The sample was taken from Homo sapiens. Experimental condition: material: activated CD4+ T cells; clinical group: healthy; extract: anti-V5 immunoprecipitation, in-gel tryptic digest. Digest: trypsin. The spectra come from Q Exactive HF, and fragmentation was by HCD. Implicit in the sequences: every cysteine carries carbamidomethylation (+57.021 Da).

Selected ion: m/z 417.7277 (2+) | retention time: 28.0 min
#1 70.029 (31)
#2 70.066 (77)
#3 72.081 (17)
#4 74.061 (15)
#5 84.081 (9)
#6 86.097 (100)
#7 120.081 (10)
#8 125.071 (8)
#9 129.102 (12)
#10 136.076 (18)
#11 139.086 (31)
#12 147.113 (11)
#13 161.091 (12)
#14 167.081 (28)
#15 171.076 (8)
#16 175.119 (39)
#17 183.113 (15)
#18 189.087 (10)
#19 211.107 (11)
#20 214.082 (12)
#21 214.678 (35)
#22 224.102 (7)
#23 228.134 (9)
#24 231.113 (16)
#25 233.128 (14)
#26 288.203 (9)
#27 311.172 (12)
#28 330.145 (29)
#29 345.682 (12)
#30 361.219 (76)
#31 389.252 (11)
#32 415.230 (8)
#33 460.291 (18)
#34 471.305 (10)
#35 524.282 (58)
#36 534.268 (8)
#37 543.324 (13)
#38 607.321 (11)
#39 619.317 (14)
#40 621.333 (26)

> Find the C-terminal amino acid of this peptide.
Arginine (R)

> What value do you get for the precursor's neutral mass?
By the relation M = (m/z − 1.00728) × 2, M is 833.441 Da.

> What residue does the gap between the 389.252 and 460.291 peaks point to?
A difference of 71.039 is observed; it matches alanine (A), residue mass 71.037.

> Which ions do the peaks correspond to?
imm T 74.061
imm L/I 86.097
y1 175.119
b2-NH3 211.107
b2 228.134
y2 288.203
b3-CH4SO 311.172
y3 389.252
y4 460.291
y5-CH4SO 543.324
y5 607.321

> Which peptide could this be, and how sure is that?
1) LNM(+15.99)ATLR	confident

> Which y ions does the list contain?
y1, y2, y3, y4 and y5.

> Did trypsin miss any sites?
Count: 0.